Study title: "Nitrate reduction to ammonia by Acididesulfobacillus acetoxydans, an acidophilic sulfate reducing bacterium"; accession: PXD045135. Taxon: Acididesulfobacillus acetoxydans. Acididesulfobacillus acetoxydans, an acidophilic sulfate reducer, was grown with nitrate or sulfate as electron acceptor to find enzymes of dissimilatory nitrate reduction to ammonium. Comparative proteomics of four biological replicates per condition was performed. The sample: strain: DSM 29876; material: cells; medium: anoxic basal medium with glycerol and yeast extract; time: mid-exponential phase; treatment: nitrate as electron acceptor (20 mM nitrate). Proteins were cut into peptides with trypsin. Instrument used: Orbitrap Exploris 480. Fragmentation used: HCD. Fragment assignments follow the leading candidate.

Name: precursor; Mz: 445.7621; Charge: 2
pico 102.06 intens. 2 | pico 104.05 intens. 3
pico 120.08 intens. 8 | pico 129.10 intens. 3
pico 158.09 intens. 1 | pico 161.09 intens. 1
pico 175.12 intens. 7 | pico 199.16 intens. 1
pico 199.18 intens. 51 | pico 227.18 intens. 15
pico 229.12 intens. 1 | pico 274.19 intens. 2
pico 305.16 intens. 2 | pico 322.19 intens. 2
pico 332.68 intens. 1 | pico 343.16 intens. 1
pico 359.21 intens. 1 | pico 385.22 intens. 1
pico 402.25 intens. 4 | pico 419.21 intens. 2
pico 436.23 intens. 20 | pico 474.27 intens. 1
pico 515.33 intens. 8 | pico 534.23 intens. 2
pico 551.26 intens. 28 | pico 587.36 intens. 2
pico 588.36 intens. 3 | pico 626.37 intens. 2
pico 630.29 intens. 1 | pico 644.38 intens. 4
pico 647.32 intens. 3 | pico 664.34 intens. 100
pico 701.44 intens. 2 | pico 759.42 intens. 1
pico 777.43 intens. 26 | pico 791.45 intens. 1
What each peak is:
175.12,y1
322.19,y2
436.23,y3
551.26,y4
664.34,y5
332.68,y5 2+
777.43,y6
227.18,b2
158.09,y1-NH3
305.16,y2-NH3
419.21,y3-NH3
534.23,y4-NH3
647.32,y5-NH3
759.42,y6-H2O
199.18,a2
229.12,int LD
343.16,int LDN
120.08,immonium F
Sequence: LLLDNFR (0.99)
Mods: none
Calculated monoisotopic mass: 889.5022 Da
Intensity explained: 86%
Bonds covered: 6 of 6
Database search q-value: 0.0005
Source protein: Aminodeoxyfutalosine synthase (mqnE, A0A8S0XBF4)
Measured neutral mass: 889.510 Da
Probably co-isolated: MKVPSFELQVR/3 at m/z 445.25, with y2 274.19, b3 359.21, y3 402.25, y4 515.33, y5 644.38, y6 791.45